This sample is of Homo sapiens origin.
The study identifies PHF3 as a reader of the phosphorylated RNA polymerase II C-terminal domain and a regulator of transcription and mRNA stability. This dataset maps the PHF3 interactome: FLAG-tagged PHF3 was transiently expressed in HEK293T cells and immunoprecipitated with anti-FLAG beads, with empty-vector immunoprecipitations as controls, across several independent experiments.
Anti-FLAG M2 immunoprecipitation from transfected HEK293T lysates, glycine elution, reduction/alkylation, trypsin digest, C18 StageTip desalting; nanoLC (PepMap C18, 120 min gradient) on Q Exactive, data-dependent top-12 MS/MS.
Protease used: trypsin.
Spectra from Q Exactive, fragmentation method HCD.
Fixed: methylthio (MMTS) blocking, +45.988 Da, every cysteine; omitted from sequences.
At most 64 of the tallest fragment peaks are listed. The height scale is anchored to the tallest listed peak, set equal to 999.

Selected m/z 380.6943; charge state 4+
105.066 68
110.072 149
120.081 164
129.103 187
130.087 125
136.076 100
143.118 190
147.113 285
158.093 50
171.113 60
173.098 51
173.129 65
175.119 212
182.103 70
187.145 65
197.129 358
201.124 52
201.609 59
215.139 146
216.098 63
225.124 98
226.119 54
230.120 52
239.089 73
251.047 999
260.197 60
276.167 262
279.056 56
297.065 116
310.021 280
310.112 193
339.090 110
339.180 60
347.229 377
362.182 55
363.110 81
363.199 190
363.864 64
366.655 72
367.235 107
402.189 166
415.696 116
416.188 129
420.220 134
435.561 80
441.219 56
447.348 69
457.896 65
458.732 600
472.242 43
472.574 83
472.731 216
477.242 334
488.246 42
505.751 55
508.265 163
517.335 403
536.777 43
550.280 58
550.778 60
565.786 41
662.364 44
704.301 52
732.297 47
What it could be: {"SQIHDIVLVGGSTR with a calcium ion in place of two protons (+37.947 Da); the site is not settled": "probable"}
Precursor neutral mass: 1518.748 Da
Ion assignments:
H immonium: 110.072
y1-17: 158.093
y3-18^2: 173.098
y1: 175.119
y3^2: 182.103
y4-18^2: 201.609
b2: 216.098
y5-18^2: 230.120
y2: 276.167
b5^2: 310.112
y3: 363.199
b6^2: 366.655
b7^2: 416.188
y4: 420.220
y12^3: 435.561
b8^2: 472.731
y5: 477.242
b10^2: 550.778
a6: 704.301
b6: 732.297